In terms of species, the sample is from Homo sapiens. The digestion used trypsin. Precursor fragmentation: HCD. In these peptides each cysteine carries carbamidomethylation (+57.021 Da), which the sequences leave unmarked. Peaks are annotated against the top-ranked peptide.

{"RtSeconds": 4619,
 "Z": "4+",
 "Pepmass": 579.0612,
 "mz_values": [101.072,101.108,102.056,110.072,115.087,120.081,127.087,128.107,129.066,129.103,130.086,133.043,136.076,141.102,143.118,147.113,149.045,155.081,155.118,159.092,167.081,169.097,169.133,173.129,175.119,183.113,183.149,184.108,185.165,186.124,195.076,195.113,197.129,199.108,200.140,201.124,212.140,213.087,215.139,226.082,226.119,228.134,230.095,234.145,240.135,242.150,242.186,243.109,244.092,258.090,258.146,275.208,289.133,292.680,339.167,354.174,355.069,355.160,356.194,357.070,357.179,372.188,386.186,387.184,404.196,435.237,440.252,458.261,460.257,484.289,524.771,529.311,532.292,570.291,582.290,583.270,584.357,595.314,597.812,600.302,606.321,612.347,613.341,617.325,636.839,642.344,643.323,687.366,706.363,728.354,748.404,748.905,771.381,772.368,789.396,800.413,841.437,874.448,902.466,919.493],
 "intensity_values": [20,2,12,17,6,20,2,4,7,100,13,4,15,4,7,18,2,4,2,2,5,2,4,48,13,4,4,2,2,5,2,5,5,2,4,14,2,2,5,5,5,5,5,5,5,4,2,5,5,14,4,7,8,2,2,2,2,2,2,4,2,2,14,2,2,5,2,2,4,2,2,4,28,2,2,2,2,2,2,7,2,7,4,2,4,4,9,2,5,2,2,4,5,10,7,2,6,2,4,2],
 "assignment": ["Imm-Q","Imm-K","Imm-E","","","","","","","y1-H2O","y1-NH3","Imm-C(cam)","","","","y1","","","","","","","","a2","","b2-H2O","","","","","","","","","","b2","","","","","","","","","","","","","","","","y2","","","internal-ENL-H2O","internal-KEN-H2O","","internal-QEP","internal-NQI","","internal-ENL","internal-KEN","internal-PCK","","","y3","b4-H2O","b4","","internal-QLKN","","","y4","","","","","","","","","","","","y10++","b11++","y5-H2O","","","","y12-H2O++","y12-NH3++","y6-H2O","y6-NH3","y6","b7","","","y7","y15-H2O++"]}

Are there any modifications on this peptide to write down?
Nope.

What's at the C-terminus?
K, that is, lysine.

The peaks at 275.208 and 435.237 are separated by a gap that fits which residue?
Peak-to-peak difference 160.029; matches cysteine (C) with carbamidomethylation, residue mass 160.031.

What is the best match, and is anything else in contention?
TVKENLDQLKNQIQEPCKK
How sure: 99%
Other possibilities: none